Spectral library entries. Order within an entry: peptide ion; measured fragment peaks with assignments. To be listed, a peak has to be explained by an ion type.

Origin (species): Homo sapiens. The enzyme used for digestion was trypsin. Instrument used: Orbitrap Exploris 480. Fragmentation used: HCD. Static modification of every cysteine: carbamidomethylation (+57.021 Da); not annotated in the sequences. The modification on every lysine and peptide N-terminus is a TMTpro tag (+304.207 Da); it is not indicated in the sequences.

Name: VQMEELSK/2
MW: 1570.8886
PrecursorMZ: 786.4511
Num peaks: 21
305.214 57 whole tag
376.287 40 a1+
404.282 100 b1+
451.319 69 y1+
504.346 9 a2+
532.341 52 b2+
538.351 45 y2+
635.385 8 a3+
651.435 40 y3+
663.381 25 b3+
764.428 12 a4+
780.479 35 y4+
792.422 48 b4+
909.517 20 y5+
921.464 63 b5+
1034.550 35 b6+
1040.559 20 y6+
1121.582 27 b7+
1150.603 10 y7-H2O+
1151.591 12 y7-NH3+
1168.615 22 y7+
ID confidence: 0.99

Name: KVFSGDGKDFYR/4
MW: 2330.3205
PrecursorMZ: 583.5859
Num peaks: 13
120.080 27 Imm-F
136.075 27 Imm-Y
175.119 74 y1+
305.214 35 whole tag
369.261 20 b1++
418.795 14 b2++
485.250 100 y3+
545.303 82 y6++
616.366 30 b9+++
621.869 32 b6++
665.389 15 b10+++
748.377 17 y10++
1089.601 19 y6+
ID confidence: 0.99

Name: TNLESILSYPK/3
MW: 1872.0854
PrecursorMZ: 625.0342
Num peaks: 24
136.075 41 Imm-Y
173.128 8 internal-SI-CO
183.112 2 internal-SI-H2O
201.123 6 internal-SI
274.689 21 y2++
305.214 8 whole tag
406.261 5 b1+
451.319 25 y1+
520.304 27 b2+
548.372 100 y2+
605.395 5 a3+
633.388 26 b3+
711.435 7 y3+
762.430 24 b4+
798.467 9 y4+
821.465 3 a5+
831.451 49 b5-H2O+
849.461 46 b5+
911.550 3 y5+
934.548 3 a6+
944.536 9 b6-H2O+
962.546 13 b6+
1075.630 3 b7+
1144.653 12 b8-H2O+
ID confidence: 0.99

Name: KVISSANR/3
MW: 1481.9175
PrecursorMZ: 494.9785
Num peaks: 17
112.086 17 Imm-R-NH3
158.092 18 y1-NH3+
175.119 100 y1+
272.135 24 y2-NH3+
305.214 22 whole tag
369.261 11 b1++
418.795 21 b2++
447.230 13 y4+
475.335 12 b3++
488.975 13 precursor-H2O+++
518.853 20 b4++
534.262 25 y5+
553.364 10 b5-H2O++
562.369 26 b5++
597.887 15 b6++
647.344 27 y6+
746.413 43 y7+
ID confidence: 0.99

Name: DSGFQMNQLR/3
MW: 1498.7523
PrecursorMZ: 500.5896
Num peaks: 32
112.087 2 Imm-R-NH3
120.081 100 Imm-F
158.092 4 y1-NH3+
175.119 13 y1+
243.108 3 internal-NQ
246.090 2 internal-MN
248.136 1 internal-FQ-CO
271.176 3 y2-NH3+
276.133 1 internal-FQ
288.203 5 y2+
305.214 3 whole tag
356.192 1 internal-NQL
374.148 4 internal-QMN
399.234 3 y3-NH3+
416.260 5 y3+
420.241 8 b1+
479.278 2 a2+
489.262 4 b2-H2O+
507.272 11 b2+
513.277 4 y4-NH3+
530.303 20 y4+
536.299 5 a3+
546.283 5 b3-H2O+
564.294 64 b3+
644.317 3 y5-NH3+
661.344 28 y5+
683.367 11 a4+
711.362 14 b4+
772.375 18 y6-NH3+
789.402 14 y6+
811.427 1 a5+
839.419 6 b5+
ID confidence: 0.99